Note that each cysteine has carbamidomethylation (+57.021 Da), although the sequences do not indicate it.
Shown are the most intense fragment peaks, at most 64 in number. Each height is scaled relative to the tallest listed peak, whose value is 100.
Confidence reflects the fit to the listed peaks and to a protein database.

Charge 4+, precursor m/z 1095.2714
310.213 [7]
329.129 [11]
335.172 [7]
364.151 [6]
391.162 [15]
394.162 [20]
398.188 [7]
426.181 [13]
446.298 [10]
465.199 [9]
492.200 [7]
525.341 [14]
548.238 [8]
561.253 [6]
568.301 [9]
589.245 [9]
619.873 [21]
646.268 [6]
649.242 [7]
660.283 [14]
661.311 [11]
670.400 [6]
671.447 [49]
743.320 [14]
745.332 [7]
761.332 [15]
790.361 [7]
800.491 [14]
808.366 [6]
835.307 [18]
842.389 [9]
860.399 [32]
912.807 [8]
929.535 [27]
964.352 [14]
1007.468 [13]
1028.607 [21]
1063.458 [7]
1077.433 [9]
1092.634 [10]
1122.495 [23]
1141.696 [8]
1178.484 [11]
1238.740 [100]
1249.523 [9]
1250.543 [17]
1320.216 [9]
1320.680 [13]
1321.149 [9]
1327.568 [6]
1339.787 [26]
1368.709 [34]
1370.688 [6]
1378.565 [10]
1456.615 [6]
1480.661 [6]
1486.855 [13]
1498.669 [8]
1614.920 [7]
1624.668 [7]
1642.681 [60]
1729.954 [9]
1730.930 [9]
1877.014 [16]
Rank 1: TYEATLEKCCAEADPPACYATVFDQFTPLVEEPKSLVK
Posterior probability: 0.90
Modified residues: only the fixed ones
Chemical formula: C194H297N45O64S3
Monoisotopic mass: 4377.0531 Da
Precursor error: +0.8 ppm
Bonds covered: 17 of 37
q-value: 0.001
Protein: Albumin (ALB, A0A3Q2I2E9)
Protein positions: 412-449
Protein's organism: Equus caballus
What each peak is:
- 310.213: internal PLV
- 329.129: internal PAC
- 364.151: internal YEA
- 391.162: internal FDQ
- 394.162: b3
- 426.181: internal PPAC
- 446.298: y4
- 465.199: b4
- 525.341: internal PKSLV
- 548.238: b5-H2O
- 568.301: internal PLVEE
- 589.245: internal PPACY
- 619.873: y11++
- 660.283: internal PPACYA
- 670.400: y12++
- 671.447: y6
- 790.361: b7-H2O
- 800.491: y7
- 912.807: y24+++
- 929.535: y8
- 1028.607: y9
- 1141.696: y10
- 1238.740: y11
- 1327.568: b11
- 1339.787: y12
- 1368.709: y24++
- 1456.615: b12
- 1486.855: y13
- 1614.920: y14
- 1624.668: b14-H2O
- 1642.681: b14
- 1729.954: y15
- 1877.014: y16

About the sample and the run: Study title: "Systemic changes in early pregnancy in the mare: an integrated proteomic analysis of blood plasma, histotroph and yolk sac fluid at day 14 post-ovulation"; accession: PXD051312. Taxonomy: Equus caballus. Conditions of this sample: health: non-pregnant; time: day 14 post-ovulation. Digestion was done with trypsin. Precursors were fragmented using HCD.